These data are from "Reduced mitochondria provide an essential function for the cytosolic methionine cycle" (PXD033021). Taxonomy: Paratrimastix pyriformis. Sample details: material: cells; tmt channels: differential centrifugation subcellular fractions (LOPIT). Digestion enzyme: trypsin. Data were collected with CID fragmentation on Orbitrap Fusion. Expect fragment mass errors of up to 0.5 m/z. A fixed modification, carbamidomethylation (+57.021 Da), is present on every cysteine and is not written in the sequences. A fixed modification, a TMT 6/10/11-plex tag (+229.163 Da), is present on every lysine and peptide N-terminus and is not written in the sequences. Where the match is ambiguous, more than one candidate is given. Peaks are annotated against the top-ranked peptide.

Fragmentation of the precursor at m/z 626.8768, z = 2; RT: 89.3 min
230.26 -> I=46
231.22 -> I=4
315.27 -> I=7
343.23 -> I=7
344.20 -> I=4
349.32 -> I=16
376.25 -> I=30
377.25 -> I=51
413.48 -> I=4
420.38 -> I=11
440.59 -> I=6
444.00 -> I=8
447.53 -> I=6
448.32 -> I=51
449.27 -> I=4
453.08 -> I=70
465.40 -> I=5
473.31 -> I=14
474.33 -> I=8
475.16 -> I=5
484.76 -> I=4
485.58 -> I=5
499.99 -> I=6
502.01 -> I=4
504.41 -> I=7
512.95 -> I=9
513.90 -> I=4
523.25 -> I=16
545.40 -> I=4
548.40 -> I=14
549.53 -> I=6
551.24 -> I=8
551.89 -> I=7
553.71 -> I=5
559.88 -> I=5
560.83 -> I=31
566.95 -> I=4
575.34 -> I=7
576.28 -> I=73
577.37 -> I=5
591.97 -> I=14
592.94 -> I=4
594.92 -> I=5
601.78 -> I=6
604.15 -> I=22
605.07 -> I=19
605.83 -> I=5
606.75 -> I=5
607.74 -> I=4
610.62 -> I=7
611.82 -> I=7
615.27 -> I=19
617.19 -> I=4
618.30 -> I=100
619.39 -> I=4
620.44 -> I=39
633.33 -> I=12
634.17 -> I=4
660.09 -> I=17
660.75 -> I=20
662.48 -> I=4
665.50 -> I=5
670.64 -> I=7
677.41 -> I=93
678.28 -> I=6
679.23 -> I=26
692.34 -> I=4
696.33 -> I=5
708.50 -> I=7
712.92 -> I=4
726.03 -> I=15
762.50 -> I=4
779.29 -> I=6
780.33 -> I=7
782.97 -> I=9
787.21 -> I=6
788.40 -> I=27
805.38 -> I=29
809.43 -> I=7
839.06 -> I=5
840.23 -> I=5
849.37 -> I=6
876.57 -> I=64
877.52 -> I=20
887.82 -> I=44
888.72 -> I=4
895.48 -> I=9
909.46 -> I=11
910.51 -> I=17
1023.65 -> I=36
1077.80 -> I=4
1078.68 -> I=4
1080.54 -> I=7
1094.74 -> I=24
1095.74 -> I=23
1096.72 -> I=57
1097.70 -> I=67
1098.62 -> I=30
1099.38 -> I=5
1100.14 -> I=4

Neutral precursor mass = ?
A neutral mass of 1251.739 Da follows from (m/z − 1.00728) × 2.

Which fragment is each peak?
349.32 a1+, 376.25 y1+, 377.25 b1+, 420.38 a2+, 448.32 b2+, 449.27 b2+ isotope, 523.25 y2+, 548.40 a3+, 576.28 b3+, 577.37 b3+ isotope, 615.27 b4-H2O+, 618.30 p-H2O++, 620.44 y3+, 633.33 b4+, 634.17 b4+ isotope, 677.41 y4+, 678.28 y4+ isotope, 788.40 y5-NH3+, 805.38 y5+, 876.57 y6+, 877.52 b6+

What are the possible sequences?
FAQGPFK
Chance of being right: 99%
Also possible: n/a